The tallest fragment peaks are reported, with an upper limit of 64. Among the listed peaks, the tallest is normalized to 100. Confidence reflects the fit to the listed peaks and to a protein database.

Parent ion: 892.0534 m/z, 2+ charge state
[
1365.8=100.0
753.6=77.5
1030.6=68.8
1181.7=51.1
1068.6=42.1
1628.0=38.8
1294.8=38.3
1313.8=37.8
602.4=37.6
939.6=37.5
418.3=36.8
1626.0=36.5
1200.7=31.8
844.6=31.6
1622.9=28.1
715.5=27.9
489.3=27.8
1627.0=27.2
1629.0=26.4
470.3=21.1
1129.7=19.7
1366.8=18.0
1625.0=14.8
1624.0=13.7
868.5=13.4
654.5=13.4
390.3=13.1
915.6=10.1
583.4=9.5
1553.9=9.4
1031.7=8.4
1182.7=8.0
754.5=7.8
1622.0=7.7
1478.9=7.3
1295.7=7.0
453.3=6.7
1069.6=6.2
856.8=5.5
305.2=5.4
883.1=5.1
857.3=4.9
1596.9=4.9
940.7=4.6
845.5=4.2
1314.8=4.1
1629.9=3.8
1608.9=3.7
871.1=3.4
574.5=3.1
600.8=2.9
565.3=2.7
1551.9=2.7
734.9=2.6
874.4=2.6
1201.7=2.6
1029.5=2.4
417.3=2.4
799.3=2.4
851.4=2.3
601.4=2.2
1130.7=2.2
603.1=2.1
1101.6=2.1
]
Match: [TMTpro]-IALLEADVALPVVR (99%)
Mods: a TMTpro tag on the N-terminus; Elemental formula: C76[13C]7H144N18[15N]2O22; Error: -1.0 ppm; Share of listed intensity explained: 75%; Backbone bonds with an ion: 11 of 13; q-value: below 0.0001; From protein: Signal recognition particle protein (ffh, A0ABY3WG47); Measured neutral mass: 1782.092 Da; Order taken from the database: P11-V13
Annotation: 390.3: a1 | 418.3: b1 | 453.3: y4-NH3 | 470.3: y4 | 489.3: b2 | 565.3: y5-H2O | 574.5: a3 | 583.4: y5 | 602.4: b3 | 654.5: y6 | 715.5: b4 | 753.6: y7 | 754.5: y7 iso1 | 844.6: b5 | 845.5: b5 iso1 | 868.5: y8 | 883.1: parent-H2O++ | 915.6: b6 | 939.6: y9 | 940.7: y9 iso1 | 1030.6: b7 | 1031.7: b7 iso1 | 1068.6: y10 | 1069.6: y10 iso1 | 1101.6: a8 | 1129.7: b8 | 1130.7: b8 iso1 | 1181.7: y11 | 1200.7: b9 | 1201.7: b9 iso1 | 1294.8: y12 | 1313.8: b10 | 1314.8: b10 iso1 | 1365.8: y13 | 1366.8: y13 iso1 | 1608.9: b13

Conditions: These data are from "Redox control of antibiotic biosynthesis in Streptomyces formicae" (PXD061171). This sample is of Streptomyces formicae origin. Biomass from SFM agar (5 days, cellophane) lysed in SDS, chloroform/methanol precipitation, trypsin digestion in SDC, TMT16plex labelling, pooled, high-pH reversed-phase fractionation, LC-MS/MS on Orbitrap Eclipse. The sample: material: whole-cell biomass; medium: SFM agar; time: 5 days growth. The digest was prepared with trypsin. MS/MS on Orbitrap Eclipse, fragmentation by CID. Expect fragment mass errors of up to 0.5 m/z.